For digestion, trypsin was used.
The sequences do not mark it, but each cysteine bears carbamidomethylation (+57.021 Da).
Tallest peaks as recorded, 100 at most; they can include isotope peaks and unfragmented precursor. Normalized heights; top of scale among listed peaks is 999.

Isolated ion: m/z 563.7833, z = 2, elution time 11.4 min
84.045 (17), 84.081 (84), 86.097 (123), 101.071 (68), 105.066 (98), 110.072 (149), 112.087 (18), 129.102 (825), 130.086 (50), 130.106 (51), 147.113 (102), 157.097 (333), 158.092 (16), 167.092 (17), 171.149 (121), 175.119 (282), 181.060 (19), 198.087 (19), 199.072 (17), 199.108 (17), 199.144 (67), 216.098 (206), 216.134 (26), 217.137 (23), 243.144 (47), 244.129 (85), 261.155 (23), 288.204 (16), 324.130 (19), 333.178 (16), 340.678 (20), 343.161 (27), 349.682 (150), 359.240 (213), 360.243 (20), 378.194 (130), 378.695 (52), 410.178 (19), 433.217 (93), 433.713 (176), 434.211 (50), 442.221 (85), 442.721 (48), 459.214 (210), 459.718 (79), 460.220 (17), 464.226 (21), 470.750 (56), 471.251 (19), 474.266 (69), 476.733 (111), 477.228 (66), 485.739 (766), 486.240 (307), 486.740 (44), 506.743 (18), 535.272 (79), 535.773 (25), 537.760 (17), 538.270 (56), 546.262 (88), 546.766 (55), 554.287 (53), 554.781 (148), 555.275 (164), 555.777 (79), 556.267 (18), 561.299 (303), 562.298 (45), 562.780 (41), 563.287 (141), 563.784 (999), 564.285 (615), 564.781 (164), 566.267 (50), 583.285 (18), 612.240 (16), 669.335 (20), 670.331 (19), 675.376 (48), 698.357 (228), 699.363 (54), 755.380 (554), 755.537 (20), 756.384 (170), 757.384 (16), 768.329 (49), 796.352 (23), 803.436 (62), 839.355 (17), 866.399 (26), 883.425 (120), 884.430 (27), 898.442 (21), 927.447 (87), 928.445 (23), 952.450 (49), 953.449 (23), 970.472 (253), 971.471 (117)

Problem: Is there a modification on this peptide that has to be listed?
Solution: Nope.

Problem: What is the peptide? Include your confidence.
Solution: GVSQGHSDAIR (secure)

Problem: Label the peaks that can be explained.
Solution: imm Q-NH3 at 84.045, imm L/I at 86.097, imm Q at 101.071, imm H at 110.072, imm R-NH3 at 112.087, a2 at 129.102, a2 iso1 at 130.106, b2 at 157.097, y1-NH3 at 158.092, y1 at 175.119, SQ-H2O internal at 198.087, SQ internal at 216.098, a3 at 216.134, b3 at 244.129, y2 at 288.204, y6-H2O 2+ at 340.678, y6 2+ at 349.682, y3 at 359.240, y3 iso1 at 360.243, y7 2+ at 378.194, y7 2+ iso1 at 378.695, SQGH internal at 410.178, y8-H2O 2+ at 433.217, y8-NH3 2+ at 433.713, y8-NH3 2+ iso1 at 434.211, y8 2+ at 442.221, y8 2+ iso1 at 442.721, y4 at 474.266, b10 2+ at 476.733, y9-NH3 2+ at 477.228, y9 2+ at 485.739, y9 2+ iso1 at 486.240, y9 2+ iso2 at 486.740, y10 2+ at 535.272, y10 2+ iso1 at 535.773, a6 at 538.270, precursor-H2O 2+ at 554.781, precursor-NH3 2+ at 555.275, precursor-NH3 2+ iso1 at 555.777, y5 at 561.299, y5 iso1 at 562.298, precursor 2+ at 563.784, precursor 2+ iso1 at 564.285, b6 at 566.267, y6 at 698.357, y6 iso1 at 699.363, y7 at 755.380, y7 iso1 at 756.384, y7 iso2 at 757.384, b8 at 768.329, b9 at 839.355, b10 at 952.450, b10 iso1 at 953.449, y9 at 970.472, y9 iso1 at 971.471

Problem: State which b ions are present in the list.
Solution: b2, b3, b6, b8, b9 and b10.